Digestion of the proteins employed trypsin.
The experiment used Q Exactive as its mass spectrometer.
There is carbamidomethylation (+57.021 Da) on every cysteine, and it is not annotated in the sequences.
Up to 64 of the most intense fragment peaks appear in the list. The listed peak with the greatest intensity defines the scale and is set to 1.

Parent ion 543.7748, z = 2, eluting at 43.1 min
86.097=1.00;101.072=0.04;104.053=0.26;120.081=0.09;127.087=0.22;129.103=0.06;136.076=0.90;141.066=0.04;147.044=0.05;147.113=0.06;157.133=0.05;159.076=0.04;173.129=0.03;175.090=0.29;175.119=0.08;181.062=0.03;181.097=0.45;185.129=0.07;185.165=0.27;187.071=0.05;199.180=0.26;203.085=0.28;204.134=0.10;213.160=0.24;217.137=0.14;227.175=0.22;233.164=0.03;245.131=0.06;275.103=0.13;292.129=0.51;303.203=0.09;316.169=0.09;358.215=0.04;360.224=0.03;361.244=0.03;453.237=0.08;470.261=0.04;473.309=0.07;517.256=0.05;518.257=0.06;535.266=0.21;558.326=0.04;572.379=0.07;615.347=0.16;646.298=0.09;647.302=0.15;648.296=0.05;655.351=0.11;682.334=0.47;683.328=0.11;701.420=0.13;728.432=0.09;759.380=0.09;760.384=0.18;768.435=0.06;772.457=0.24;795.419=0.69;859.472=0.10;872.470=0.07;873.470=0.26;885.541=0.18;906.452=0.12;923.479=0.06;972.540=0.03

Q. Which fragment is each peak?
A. 175.119 is y1 | 535.266 is y4 | 682.334 is y5 | 795.419 is y6 | 923.479 is y7 | 292.129 is b2 | 517.256 is y4-H2O | 906.452 is y7-NH3 | 453.237 is y7-H2O++ | 275.103 is b2-NH3 | 86.097 is Imm-L/I | 101.072 is Imm-Q | 120.081 is Imm-F | 136.076 is Imm-Y | 683.328 is y5 13C

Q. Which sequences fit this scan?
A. YQIFSCLR [very high, 99%]

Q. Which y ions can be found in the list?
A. y1, y4, y5, y6 and y7.

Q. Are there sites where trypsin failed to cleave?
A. Zero missed sites.